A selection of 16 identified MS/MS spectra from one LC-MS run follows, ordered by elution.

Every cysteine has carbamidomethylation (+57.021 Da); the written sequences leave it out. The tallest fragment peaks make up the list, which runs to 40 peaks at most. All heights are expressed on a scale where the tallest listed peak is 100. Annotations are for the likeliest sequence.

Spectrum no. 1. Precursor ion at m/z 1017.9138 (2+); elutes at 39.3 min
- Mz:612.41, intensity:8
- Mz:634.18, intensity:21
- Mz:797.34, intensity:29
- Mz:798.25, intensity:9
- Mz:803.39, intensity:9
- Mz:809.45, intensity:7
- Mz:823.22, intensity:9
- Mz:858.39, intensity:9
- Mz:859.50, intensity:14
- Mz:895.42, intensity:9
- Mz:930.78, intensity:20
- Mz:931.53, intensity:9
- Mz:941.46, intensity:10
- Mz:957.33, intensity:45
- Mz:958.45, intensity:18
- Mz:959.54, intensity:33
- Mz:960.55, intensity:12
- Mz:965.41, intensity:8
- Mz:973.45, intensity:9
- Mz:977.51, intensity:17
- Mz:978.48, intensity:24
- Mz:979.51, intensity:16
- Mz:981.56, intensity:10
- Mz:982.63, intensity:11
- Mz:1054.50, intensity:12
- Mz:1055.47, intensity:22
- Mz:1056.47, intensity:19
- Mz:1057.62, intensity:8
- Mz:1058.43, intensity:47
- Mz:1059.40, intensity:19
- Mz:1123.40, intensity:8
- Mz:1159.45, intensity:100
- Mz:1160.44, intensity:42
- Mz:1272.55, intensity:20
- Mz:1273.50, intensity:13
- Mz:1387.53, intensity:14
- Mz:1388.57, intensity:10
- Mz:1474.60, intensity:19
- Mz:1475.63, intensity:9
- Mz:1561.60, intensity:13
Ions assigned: 634.18 y5, 797.34 y6, 957.33 y7, 1058.43 y8, 1159.45 y9, 1272.55 y10, 1387.53 y11, 1474.60 y12, 1561.60 y13, 977.51 b11, 858.39 b10-H2O, 798.25 y6 isotope, 958.45 y7 isotope, 1059.40 y8 isotope, 1160.44 y9 isotope, 1273.50 y10 isotope, 1388.57 y11 isotope, 1475.63 y12 isotope
Best match: GSGANSSSDITTCYNCQGR, secure

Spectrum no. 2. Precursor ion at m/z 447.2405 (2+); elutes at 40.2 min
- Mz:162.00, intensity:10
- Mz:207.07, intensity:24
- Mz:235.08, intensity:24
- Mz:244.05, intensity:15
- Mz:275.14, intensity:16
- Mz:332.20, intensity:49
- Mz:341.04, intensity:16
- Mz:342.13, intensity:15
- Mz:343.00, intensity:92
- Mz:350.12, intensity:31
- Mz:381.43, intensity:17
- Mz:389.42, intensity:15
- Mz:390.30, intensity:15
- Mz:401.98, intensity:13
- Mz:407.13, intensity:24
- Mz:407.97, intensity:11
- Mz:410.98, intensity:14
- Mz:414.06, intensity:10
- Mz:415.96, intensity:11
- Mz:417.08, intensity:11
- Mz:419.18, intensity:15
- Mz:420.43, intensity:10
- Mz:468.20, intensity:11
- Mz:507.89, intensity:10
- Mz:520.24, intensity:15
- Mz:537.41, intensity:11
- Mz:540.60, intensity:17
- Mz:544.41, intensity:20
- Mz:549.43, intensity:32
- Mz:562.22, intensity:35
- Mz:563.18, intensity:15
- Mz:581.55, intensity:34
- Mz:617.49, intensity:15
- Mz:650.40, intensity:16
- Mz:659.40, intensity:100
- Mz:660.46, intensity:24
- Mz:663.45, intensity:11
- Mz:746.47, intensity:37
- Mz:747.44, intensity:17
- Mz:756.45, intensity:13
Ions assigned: 275.14 y2, 332.20 y3, 544.41 y5, 659.40 y6, 746.47 y7, 235.08 b2, 350.12 b3, 562.22 b5, 207.07 a2, 563.18 b5 isotope, 660.46 y6 isotope
Best match: FSDIVGQK, secure

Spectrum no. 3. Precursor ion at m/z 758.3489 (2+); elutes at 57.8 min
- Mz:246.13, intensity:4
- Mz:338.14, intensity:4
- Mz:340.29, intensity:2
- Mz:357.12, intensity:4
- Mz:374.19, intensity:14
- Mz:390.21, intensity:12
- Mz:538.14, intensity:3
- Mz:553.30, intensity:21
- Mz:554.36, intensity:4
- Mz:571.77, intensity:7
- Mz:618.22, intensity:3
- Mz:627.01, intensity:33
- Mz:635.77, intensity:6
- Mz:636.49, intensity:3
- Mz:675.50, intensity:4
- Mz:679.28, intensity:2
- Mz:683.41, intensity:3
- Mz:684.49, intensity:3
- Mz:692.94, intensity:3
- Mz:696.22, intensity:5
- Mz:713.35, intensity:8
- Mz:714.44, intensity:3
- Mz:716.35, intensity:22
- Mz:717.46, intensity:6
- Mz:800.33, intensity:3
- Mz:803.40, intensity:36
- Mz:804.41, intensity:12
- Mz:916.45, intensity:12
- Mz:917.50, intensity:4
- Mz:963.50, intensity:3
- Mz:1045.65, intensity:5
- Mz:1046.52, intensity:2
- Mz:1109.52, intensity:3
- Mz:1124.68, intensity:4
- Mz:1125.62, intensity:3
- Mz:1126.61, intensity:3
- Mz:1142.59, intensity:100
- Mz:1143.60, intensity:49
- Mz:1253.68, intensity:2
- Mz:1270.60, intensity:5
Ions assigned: 390.21 y4, 553.30 y5, 716.35 y6, 803.40 y7, 916.45 y8, 1045.65 y9, 1142.59 y10, 571.77 y10 2+, 1270.60 y11, 635.77 y11 2+, 692.94 y12 2+, 246.13 b2, 374.19 b3, 713.35 b6, 800.33 b7, 963.50 b8, 1126.61 b9, 1124.68 y10-H2O, 1253.68 y11-NH3, 627.01 y11-H2O 2+, 357.12 b3-NH3, 1109.52 b9-NH3, 554.36 y5 isotope, 714.44 b6 isotope, 717.46 y6 isotope, 804.41 y7 isotope, 917.50 y8 isotope, 1046.52 y9 isotope, 1143.60 y10 isotope
Best match: MNQPELSYYGTGR, secure

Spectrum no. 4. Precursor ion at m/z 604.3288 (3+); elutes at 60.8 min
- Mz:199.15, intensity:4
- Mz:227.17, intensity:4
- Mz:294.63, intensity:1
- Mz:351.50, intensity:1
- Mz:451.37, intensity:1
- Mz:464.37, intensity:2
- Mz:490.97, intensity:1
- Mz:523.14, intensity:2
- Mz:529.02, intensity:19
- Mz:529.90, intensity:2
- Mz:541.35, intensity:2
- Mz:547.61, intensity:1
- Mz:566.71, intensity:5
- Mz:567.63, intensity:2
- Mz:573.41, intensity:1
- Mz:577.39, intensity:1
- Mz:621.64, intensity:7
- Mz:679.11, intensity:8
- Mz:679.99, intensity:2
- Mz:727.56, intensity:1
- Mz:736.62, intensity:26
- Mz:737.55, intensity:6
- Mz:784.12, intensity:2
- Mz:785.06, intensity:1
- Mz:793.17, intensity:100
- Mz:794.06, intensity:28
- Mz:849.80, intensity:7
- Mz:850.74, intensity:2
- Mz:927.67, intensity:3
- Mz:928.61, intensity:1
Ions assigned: 927.67 y7, 621.64 y10 2+, 679.11 y11 2+, 736.62 y12 2+, 793.17 y13 2+, 849.80 y14 2+, 566.71 y14 3+, 227.17 b2, 784.12 y13-H2O 2+, 199.15 a2, 928.61 y7 isotope
Best match: IIIDDGEKPEIHYLR, secure

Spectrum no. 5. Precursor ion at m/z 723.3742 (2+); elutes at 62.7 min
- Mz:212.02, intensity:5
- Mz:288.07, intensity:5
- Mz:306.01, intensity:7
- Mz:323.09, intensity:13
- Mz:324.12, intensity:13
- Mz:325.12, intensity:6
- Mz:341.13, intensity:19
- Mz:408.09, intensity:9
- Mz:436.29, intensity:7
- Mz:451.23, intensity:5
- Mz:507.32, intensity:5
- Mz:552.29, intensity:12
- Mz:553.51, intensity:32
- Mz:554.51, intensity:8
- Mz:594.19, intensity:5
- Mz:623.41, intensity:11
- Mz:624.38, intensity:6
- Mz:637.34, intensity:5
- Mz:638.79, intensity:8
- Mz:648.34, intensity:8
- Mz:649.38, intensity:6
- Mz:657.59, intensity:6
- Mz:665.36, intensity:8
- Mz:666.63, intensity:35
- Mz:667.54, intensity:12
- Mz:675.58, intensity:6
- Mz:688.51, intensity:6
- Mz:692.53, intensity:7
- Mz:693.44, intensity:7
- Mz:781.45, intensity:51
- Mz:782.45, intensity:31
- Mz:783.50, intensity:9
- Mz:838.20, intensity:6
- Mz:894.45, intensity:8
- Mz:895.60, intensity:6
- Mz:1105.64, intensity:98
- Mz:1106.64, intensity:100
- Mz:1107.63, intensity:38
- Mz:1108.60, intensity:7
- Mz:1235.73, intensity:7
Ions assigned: 451.23 y3, 623.41 y5, 781.45 y7, 1105.64 y10, 553.51 y10 2+, 666.63 y12 2+, 212.02 b2, 341.13 b3, 665.36 b6, 692.53 y6-H2O, 323.09 b3-H2O, 648.34 b6-NH3, 637.34 a6, 552.29 b5 or y4, 624.38 y5 isotope, 782.45 y7 isotope
Best match: NPEPNIASATYLR, secure

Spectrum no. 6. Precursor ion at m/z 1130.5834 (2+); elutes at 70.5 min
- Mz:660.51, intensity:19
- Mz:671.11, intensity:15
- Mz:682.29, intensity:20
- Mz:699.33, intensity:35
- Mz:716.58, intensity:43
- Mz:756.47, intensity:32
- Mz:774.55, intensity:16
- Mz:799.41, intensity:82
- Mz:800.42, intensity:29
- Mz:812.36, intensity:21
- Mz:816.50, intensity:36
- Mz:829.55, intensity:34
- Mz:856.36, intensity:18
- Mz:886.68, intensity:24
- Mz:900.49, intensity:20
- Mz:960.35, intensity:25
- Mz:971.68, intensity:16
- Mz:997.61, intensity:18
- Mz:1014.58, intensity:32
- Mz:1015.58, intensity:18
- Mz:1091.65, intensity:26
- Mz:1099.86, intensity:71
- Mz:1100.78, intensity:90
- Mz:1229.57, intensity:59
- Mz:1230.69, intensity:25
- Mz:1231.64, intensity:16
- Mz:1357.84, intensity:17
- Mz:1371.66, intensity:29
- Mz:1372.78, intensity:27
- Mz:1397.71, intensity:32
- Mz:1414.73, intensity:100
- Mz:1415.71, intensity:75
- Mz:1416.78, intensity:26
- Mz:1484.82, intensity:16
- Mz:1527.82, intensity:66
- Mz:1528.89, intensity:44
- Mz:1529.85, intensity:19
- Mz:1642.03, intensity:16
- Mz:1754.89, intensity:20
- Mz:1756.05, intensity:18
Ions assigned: 816.50 y6, 960.35 y16 2+, 829.55 b7, 1014.58 b9, 1229.57 b11, 900.49 y7-NH3, 1357.84 y11-NH3, 1754.89 y15-NH3, 699.33 b6-NH3, 812.36 b7-NH3, 997.61 b9-NH3, 716.58 b6 or y12 2+, 886.68 b8 or y15 2+, 1015.58 b9 isotope, 1230.69 b11 isotope, 1756.05 y15-NH3 isotope
Best match: NQVFNILGQSQNTPQYRPR, probable

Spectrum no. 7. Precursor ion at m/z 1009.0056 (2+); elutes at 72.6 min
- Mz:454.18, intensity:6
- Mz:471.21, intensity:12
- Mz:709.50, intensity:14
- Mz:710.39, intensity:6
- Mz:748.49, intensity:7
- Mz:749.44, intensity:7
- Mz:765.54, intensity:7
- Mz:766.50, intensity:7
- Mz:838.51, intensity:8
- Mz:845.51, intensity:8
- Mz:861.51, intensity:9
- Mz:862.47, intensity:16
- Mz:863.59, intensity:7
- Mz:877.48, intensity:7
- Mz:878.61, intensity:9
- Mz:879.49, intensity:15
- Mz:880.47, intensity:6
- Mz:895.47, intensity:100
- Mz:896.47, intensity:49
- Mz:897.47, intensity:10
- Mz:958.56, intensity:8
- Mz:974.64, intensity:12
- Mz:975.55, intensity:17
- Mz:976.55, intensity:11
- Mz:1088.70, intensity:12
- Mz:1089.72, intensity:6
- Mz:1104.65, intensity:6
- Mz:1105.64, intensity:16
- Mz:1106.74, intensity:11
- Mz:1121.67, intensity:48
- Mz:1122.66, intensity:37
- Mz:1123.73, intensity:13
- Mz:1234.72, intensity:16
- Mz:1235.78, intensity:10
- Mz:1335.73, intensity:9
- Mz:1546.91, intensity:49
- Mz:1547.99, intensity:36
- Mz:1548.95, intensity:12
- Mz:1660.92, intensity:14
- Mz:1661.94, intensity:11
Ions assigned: 709.50 y6, 838.51 y7, 895.47 y8, 1121.67 y10, 1234.72 y11, 1335.73 y12, 1546.91 y14, 1660.92 y15, 471.21 b4, 877.48 y8-H2O, 454.18 b4-NH3, 878.61 b8-H2O, 879.49 b8-NH3, 1105.64 b10-NH3, 710.39 y6 isotope, 880.47 b8-NH3 isotope, 1106.74 b10-NH3 isotope, 1235.78 y11 isotope, 1547.99 y14 isotope, 1661.94 y15 isotope
Best match: NNQNPNTLIIGENYDGLK, probable

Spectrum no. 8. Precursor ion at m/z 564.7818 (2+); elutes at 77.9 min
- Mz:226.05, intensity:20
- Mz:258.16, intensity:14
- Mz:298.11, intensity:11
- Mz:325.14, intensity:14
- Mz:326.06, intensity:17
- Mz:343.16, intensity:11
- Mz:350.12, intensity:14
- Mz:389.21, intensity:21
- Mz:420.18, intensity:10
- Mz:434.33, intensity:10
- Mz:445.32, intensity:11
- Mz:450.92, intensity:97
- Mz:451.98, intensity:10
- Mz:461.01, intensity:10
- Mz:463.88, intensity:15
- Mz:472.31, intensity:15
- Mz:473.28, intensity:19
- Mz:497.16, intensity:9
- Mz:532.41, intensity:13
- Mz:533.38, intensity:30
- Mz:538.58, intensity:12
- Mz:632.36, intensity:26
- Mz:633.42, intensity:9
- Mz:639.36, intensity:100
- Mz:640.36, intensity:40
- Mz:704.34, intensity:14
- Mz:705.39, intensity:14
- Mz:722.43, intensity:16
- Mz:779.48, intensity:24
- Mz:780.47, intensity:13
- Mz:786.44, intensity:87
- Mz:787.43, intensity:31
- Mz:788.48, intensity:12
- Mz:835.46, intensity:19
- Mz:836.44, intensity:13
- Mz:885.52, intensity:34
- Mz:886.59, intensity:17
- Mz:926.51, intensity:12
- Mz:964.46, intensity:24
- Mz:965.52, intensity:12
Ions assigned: 420.18 y4, 533.38 y5, 632.36 y6, 779.48 y7, 926.51 y8, 463.88 y8 2+, 350.12 b3, 497.16 b4, 964.46 b9-H2O, 633.42 y6 isotope, 780.47 y7 isotope, 965.52 b9-H2O isotope
Best match: SDFFVLDGTK, probable

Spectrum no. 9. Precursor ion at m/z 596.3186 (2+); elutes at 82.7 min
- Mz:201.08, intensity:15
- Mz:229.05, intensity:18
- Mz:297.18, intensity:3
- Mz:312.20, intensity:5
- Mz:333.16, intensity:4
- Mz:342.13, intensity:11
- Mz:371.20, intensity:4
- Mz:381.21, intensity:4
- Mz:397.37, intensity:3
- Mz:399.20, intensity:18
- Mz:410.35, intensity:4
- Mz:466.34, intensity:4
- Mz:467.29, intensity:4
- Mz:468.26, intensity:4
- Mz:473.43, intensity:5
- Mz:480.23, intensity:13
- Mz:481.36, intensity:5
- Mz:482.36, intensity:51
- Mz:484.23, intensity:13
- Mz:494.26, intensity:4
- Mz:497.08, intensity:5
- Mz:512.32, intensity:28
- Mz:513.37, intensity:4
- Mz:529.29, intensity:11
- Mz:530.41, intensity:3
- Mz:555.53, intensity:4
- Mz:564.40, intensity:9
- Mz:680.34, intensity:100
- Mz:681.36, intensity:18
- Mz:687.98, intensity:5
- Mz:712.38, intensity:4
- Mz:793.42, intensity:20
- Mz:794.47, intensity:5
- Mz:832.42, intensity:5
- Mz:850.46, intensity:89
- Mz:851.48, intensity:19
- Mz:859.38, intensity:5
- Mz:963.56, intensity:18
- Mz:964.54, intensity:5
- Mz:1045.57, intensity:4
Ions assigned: 333.16 y3, 480.23 y4, 297.18 y5 2+, 680.34 y6, 793.42 y7, 397.37 y7 2+, 850.46 y8, 963.56 y9, 482.36 y9 2+, 229.05 b2, 342.13 b3, 399.20 b4, 512.32 b5, 712.38 b7, 859.38 b8, 1045.57 b10, 832.42 y8-H2O, 381.21 b4-H2O, 494.26 b5-H2O, 371.20 a4, 484.23 a5, 201.08 a2 or y2-NH3, 481.36 y4 isotope, 513.37 b5 isotope, 681.36 y6 isotope, 794.47 y7 isotope, 851.48 y8 isotope, 964.54 y9 isotope
Best match: DLLGLSLM[+15.9949]DAK, secure

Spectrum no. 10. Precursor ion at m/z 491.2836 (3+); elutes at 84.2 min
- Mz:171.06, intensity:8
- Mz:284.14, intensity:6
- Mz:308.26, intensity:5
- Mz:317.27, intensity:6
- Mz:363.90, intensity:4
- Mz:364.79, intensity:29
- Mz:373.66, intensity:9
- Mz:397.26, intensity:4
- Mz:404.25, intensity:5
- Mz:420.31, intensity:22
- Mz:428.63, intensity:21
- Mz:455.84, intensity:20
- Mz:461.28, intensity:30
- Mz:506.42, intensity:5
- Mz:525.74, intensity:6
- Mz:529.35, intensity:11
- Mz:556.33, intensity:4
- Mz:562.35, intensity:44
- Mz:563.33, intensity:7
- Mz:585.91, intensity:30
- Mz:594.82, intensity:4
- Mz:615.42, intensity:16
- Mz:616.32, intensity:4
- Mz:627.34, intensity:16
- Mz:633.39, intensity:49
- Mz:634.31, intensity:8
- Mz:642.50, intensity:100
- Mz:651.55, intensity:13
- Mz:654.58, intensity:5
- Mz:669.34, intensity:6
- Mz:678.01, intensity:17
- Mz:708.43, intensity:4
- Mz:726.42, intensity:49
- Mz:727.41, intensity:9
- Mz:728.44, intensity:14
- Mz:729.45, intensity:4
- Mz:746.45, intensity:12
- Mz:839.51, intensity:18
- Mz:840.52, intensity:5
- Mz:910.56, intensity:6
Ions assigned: 404.25 y4, 461.28 y5, 562.35 y6, 633.39 y7, 317.27 y7 2+, 746.45 y8, 373.66 y8 2+, 594.82 y12 2+, 651.55 y13 2+, 171.06 b2, 284.14 b3, 397.26 b4, 627.34 b6, 726.42 b7, 363.90 b7 2+, 839.51 b8, 420.31 b8 2+, 910.56 b9, 455.84 b9 2+, 506.42 b10 2+, 308.26 y7-H2O 2+, 728.44 y8-H2O, 364.79 y8-H2O 2+, 529.35 y11-H2O 2+, 585.91 y12-H2O 2+, 642.50 y13-H2O 2+, 678.01 y14-H2O 2+, 708.43 b7-H2O, 525.74 b11-H2O 2+, 654.58 b14-H2O 2+, 634.31 y7 isotope, 727.41 b7 isotope, 840.52 b8 isotope
Best match: VAIIDDVLATGGTVK, secure

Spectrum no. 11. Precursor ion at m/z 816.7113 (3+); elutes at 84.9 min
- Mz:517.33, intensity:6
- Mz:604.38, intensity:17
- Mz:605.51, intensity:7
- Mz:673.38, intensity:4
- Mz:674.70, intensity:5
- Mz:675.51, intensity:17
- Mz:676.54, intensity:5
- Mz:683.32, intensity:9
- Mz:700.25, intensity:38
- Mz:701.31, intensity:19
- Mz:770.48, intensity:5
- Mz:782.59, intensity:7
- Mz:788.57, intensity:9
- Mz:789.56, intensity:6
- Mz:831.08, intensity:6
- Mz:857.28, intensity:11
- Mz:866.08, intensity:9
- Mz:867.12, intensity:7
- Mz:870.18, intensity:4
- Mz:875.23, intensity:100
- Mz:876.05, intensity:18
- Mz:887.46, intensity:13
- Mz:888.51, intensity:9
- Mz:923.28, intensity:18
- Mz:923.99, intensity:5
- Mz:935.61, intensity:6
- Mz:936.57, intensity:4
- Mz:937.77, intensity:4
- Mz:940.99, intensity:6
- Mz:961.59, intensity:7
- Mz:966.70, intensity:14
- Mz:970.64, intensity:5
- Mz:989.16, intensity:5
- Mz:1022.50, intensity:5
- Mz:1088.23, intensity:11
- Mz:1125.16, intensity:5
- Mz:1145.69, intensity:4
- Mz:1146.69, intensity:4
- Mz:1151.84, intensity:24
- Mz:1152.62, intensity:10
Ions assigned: 517.33 y4, 604.38 y5, 675.51 y6, 788.57 y7, 935.61 y8, 875.23 y16 2+, 700.25 b5, 831.08 b14 2+, 887.46 b15 2+, 923.28 b16 2+, 966.70 b17 2+, 770.48 y7-H2O, 866.08 y16-H2O 2+, 683.32 b5-NH3, 1151.84 b20 2+ or y10, 605.51 y5 isotope, 676.54 y6 isotope, 701.31 b5 isotope, 936.57 y8 isotope
Best match: YYQNMPPNMASSEFLASEIQK, probable

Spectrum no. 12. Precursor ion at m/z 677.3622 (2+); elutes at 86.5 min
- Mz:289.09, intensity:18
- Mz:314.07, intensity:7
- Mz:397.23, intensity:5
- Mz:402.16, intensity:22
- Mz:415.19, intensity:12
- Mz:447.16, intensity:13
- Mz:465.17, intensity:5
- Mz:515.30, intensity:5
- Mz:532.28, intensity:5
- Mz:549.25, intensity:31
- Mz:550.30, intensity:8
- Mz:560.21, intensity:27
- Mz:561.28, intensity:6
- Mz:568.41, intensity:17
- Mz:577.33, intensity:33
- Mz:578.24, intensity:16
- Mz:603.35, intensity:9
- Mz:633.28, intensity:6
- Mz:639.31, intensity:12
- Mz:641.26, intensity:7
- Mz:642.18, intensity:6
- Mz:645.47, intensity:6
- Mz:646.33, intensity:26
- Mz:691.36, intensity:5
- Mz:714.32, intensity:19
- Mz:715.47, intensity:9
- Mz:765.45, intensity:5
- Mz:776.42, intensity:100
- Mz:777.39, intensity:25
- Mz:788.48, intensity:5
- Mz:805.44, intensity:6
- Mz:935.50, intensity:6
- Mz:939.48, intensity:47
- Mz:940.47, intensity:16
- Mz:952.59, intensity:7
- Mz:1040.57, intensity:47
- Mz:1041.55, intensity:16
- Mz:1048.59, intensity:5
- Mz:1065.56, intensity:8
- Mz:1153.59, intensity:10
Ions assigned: 289.09 y2, 402.16 y3, 549.25 y4, 776.42 y6, 939.48 y7, 1040.57 y8, 1153.59 y9, 577.33 y9 2+, 314.07 b3, 415.19 b4, 691.36 b6, 805.44 b7, 952.59 b8, 1065.56 b9, 532.28 y4-NH3, 646.33 y5-NH3, 568.41 y9-H2O 2+, 397.23 b4-H2O, 560.21 b5-H2O, 788.48 b7-NH3, 935.50 b8-NH3, 1048.59 b9-NH3, 550.30 y4 isotope, 561.28 b5-H2O isotope, 777.39 y6 isotope, 940.47 y7 isotope, 1041.55 y8 isotope
Best match: AEITYLNFINR, secure

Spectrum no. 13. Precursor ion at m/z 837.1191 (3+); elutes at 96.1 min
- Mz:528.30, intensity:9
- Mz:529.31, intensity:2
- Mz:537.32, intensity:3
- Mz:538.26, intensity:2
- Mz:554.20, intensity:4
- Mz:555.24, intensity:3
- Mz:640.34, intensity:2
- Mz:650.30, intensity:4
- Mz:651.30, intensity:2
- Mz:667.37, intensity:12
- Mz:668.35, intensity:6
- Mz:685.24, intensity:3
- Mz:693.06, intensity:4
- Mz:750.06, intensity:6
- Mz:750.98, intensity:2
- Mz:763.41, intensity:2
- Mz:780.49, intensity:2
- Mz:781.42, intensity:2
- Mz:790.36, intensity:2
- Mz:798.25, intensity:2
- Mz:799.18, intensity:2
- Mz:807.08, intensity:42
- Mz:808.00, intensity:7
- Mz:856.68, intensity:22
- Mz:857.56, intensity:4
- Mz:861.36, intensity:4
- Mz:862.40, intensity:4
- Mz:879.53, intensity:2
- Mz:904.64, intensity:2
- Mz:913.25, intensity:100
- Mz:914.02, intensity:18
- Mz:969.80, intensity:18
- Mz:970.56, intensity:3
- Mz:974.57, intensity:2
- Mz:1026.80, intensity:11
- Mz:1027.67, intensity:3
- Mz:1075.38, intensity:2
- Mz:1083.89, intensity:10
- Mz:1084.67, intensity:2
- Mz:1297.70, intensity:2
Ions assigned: 528.30 y4, 790.36 y6, 861.36 y7, 974.57 y8, 693.06 y12 2+, 750.06 y13 2+, 807.08 y14 2+, 856.68 y15 2+, 913.25 y16 2+, 969.80 y17 2+, 1026.80 y18 2+, 1083.89 y19 2+, 685.24 b6, 554.20 b5-H2O, 667.37 b6-H2O, 780.49 b7-H2O, 529.31 y4 isotope
Best match: ETINNILVNNPAEILAFDQPRK, secure

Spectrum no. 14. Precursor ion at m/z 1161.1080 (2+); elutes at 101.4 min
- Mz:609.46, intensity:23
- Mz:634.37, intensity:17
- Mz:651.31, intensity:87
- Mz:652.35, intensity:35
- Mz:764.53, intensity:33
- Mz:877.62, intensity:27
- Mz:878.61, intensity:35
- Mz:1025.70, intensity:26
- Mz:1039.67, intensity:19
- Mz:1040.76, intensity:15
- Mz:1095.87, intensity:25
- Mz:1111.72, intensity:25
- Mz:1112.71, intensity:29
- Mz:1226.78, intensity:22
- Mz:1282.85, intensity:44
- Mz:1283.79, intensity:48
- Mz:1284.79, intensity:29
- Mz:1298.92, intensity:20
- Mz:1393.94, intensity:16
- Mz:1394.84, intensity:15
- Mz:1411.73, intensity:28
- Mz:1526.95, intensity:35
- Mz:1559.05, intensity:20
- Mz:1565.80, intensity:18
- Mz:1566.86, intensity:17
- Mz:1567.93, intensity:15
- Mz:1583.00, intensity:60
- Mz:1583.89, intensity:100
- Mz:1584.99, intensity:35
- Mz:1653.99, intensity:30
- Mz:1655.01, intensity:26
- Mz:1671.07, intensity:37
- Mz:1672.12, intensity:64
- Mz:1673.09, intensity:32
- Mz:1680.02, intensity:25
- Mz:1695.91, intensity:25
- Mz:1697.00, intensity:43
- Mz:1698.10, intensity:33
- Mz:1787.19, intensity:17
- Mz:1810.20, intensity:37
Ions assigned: 651.31 y5, 764.53 y6, 877.62 y7, 1111.72 y9, 1282.85 y11, 1583.00 y14, 1695.91 y15, 1039.67 b10, 1671.07 b16, 634.37 y5-NH3, 1393.94 y12-NH3, 1565.80 y14-NH3, 609.46 b6-NH3, 1653.99 b16-NH3, 652.35 y5 isotope, 1040.76 b10 isotope, 1394.84 y12-NH3 isotope, 1566.86 y14-NH3 isotope, 1655.01 b16-NH3 isotope
Best match: TANLLILGDQGNSFLINQDFK, probable

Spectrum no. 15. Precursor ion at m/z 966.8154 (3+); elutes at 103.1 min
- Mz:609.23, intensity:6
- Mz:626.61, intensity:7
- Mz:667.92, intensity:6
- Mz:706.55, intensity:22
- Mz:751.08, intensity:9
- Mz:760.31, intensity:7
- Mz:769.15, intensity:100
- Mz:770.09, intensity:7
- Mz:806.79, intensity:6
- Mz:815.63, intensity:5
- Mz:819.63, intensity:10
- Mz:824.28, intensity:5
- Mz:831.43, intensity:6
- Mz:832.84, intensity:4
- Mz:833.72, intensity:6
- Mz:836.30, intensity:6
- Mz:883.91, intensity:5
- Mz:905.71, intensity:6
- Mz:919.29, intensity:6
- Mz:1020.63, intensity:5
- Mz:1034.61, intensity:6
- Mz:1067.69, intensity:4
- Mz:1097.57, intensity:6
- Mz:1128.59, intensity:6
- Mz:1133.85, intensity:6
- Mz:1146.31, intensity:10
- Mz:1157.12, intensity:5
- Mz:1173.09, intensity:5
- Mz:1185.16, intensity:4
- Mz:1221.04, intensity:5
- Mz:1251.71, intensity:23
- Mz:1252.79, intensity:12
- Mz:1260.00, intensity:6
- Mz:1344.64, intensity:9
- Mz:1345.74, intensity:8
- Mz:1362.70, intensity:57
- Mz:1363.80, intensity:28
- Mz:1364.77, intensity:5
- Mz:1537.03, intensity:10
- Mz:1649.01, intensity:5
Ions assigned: 706.55 y6, 819.63 y7, 1067.69 y9, 1251.71 y11, 1537.03 y14, 769.15 y14 2+, 883.91 y16 2+, 1020.63 b9, 1133.85 b10, 1362.70 b12, 1260.00 b23 2+, 1344.64 b12-H2O, 815.63 b15-H2O 2+, 1252.79 y11 isotope, 1363.80 b12 isotope
Best match: VVMSNLCSEITQPSTPSTFLPDLSFK, probable

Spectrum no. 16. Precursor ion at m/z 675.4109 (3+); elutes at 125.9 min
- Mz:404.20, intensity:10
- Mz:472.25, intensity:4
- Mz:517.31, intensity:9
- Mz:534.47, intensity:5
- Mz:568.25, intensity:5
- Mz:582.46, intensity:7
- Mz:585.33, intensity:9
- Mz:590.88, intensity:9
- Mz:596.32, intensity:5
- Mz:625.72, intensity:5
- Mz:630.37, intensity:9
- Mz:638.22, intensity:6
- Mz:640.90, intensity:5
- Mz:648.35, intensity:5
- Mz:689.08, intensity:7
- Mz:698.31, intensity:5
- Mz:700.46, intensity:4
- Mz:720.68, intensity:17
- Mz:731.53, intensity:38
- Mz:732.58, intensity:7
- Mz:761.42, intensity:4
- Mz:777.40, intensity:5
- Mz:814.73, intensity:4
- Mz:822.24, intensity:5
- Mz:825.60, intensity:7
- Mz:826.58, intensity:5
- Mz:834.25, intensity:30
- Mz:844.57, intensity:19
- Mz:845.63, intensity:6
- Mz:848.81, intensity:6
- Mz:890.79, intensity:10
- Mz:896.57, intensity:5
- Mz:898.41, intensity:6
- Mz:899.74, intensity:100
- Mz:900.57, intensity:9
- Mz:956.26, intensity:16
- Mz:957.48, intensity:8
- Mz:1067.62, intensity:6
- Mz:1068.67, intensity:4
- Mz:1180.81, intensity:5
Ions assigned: 404.20 y4, 517.31 y5, 630.37 y6, 731.53 y7, 844.57 y8, 720.68 y13 2+, 834.25 y15 2+, 899.74 y16 2+, 956.26 y17 2+, 472.25 b4, 585.33 b5, 1067.62 b9, 1180.81 b10, 590.88 b10 2+, 890.79 y16-H2O 2+, 568.25 b5-NH3, 732.58 y7 isotope, 845.63 y8 isotope
Best match: ILMNLKPEQILTLLGLSK, secure

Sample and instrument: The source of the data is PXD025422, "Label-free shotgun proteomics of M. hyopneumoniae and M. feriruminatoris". The study's record names Mesomycoplasma hyopneumoniae 232 and Mycoplasma feriruminatoris. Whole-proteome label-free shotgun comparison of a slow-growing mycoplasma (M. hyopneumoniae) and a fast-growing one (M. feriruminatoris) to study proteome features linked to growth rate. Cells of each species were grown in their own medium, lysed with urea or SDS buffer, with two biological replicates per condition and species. Experimental condition: strain: 232; material: cells; medium: Hayflick medium without glucose with 0.5% sodium pyruvate; time: 48 h growth. Proteins were subjected to digestion with trypsin. Acquisition details: instrument LTQ Orbitrap Velos, fragmentation CID. Fragment m/z values are accurate only to about 0.5.